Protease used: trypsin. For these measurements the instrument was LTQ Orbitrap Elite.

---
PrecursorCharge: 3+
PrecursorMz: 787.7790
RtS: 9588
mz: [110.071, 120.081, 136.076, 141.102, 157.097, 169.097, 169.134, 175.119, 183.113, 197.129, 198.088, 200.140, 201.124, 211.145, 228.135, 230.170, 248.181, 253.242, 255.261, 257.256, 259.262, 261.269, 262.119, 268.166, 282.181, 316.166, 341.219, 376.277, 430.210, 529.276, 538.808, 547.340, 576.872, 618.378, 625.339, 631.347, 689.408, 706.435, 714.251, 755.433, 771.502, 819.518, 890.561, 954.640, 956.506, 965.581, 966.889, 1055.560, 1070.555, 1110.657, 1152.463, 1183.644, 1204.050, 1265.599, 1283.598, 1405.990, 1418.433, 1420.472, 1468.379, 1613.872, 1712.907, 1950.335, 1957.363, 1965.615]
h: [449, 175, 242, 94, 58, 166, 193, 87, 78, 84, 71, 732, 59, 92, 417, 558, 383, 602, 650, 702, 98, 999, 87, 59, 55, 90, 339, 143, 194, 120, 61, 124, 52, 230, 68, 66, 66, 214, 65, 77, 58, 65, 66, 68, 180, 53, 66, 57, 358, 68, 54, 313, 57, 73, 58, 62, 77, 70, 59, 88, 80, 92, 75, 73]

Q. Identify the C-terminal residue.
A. It is lysine (K).

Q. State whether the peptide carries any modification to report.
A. Yes, a TMT 6/10/11-plex tag on K21.

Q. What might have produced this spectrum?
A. NLILPVPAFNVINGGSHAGNK[TMT6plex], secure, 99%

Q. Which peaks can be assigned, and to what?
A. 200.14 (a2); 230.17 (whole tag); 110.07 (imm. H); 228.14 (b2); 1070.56 (y9); 341.22 (b3); 1183.64 (y10); 618.38 (y4); 430.21 (internal-PAFN); 956.51 (y8); 120.08 (imm. F); 376.28 (y1); 547.34 (y3); 529.28 (internal-PAFNV); 316.17 (internal-PAF); 755.43 (y5); 268.17 (internal-VPA); 965.58 (b9)

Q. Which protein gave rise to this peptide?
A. Enolase (MGAL_10B060766, A0A8B6C2P9), residues 142 to 162; the same sequence is also encoded elsewhere (other genes: 1).

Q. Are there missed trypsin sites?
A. No.

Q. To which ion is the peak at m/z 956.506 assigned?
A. You are looking at y8 at m/z 956.506, which corresponds to the last 8 residues (GGSHAGNK), charge 1+.